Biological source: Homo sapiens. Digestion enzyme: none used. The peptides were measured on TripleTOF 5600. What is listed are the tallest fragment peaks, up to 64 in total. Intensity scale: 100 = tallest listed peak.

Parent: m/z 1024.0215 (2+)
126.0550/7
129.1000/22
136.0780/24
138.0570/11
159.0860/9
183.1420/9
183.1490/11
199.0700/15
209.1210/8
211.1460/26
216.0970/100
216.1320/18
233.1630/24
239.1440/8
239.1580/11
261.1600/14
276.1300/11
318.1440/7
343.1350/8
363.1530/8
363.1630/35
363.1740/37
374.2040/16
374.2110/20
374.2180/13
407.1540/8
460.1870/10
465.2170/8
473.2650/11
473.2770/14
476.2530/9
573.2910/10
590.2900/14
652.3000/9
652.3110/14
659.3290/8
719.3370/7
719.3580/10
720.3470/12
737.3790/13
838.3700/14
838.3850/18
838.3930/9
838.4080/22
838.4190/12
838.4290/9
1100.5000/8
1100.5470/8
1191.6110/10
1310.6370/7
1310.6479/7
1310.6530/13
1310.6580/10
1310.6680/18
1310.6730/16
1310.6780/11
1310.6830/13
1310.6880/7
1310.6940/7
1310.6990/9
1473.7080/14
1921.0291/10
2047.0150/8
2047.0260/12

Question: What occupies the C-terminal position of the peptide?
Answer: Threonine, written T.

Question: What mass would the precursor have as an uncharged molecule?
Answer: Neutral mass = 2 × (m/z − 1.00728) = 2046.028 Da.

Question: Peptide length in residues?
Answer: 17 residues long.

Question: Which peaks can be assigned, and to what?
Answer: 652.3110 is y6; 838.3930 is y7; 1310.6580 is y11; 216.0970 is b2; 363.1630 is b3; 476.2530 is b4; 590.2900 is b5; 199.0700 is b2-17; 719.3580 is b6-18; 1191.6110 is b10-18; 2047.0150 is precursor; 374.2040 is internal PIY; 473.2770 is internal PIYV; 136.0780 is imm(Y)

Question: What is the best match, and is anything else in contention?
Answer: SQFINFPIYVWSSKTET
Reliability: high
Lower-ranked matches: -

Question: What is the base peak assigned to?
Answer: mz=216.0970; ion=b2; description=the first 2 residues (SQ), charge 1+

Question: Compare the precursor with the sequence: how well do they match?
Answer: The theoretical value, m/z 1024.0122, yields a relative error of +9.1 ppm.